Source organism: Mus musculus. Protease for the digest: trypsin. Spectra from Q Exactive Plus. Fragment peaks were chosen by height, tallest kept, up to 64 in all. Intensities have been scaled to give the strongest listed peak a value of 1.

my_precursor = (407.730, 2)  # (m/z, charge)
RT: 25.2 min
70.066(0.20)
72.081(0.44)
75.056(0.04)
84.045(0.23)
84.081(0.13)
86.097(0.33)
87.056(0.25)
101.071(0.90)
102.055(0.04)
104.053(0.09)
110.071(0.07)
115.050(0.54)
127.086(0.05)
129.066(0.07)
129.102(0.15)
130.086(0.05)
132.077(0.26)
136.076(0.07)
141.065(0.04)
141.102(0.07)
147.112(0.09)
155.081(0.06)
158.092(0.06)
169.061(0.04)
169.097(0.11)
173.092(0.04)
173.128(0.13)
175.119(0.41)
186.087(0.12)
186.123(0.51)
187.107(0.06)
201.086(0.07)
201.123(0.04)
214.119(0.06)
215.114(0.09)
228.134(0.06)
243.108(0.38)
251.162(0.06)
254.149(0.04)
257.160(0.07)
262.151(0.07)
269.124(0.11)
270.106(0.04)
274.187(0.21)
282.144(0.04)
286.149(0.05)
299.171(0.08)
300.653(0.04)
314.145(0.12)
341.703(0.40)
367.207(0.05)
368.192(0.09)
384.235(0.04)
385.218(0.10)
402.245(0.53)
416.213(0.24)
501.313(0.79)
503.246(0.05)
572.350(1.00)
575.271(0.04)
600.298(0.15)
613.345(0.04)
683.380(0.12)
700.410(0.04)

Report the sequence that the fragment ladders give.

Taking the precursor at m/z 407.730 with its charge of 2+, we get a neutral mass of 813.445 Da.

The y series is read from the C-terminus and starts from water plus a proton (19.018):
y1 175.119: +156.101 = R
y2 274.187: +99.068 = V
y3 402.245: +128.058 = Q
y4 501.313: +99.068 = V
y5 572.350: +71.037 = A
y6 700.410: +128.060 = Q
Last y ion to whole peptide (MH+): 114.04 = a mass that would fit N, or G + G

b ions, from the N-terminus, starting at a proton (1.007):
b? 115.050: +114.043 = a mass that would fit N, or G + G
b? 243.108: +128.058 = Q
b? 314.145: +71.037 = A

Combined: (114.043 Da)QAVQVR. These steps give only the mass of each gap.

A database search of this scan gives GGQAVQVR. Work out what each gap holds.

- GG: calculated 114.043, observed 114.043
Whole peptide: calculated 813.446 Da, measured 813.445.

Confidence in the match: high
Peak labels: {"y5": 572.350, "imm(Q)": 101.071, "y4": 501.313, "b2": 115.050, "y3": 402.245, "imm(V)": 72.081, "y1": 175.119, "b3": 243.108, "a2": 87.056, "imm(Q-NH3)": 84.045, "y2": 274.187, "int(GQ)": 186.087, "y6-NH3": 683.380, "b4": 314.145, "y3-NH3": 385.218, "a3": 215.114, "int(QAV)": 299.171, "y2-NH3": 257.160, "y1-NH3": 158.092, "int(VQ)": 228.134, "y4^2": 251.162, "a4": 286.149, "y6": 700.410, "y3-H2O": 384.235}